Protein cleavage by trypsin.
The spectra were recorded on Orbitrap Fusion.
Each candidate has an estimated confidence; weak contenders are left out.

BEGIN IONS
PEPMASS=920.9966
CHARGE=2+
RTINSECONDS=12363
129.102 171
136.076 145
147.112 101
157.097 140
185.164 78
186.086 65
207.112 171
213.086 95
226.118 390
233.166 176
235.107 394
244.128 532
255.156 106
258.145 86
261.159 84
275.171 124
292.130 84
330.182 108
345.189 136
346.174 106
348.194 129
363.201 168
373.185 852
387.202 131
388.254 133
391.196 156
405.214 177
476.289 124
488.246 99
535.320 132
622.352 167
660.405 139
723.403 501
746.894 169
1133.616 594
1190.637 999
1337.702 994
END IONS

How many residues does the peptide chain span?
It has 17 residues.

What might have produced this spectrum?
GVSFIFGPDVVSTFLQK - 99%

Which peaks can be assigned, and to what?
[(147.112, "y1+"), (275.171, "y2+"), (388.254, "y3+"), (535.320, "y4+"), (723.403, "y6+"), (1133.616, "y10+"), (1190.637, "y11+"), (1337.702, "y12+"), (157.097, "b2+"), (244.128, "b3+"), (391.196, "b4+"), (258.145, "y2-NH3+"), (226.118, "b3-H2O+"), (373.185, "b4-H2O+"), (129.102, "a2+"), (363.201, "a4+"), (207.112, "internal SF-CO"), (213.086, "internal PD"), (233.166, "internal FI-CO"), (235.107, "internal SF"), (261.159, "internal FI")]

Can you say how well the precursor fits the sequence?
The calculated m/z equals 920.9958; accordingly, the error equals +0.8 ppm.

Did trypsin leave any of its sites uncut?
There are none.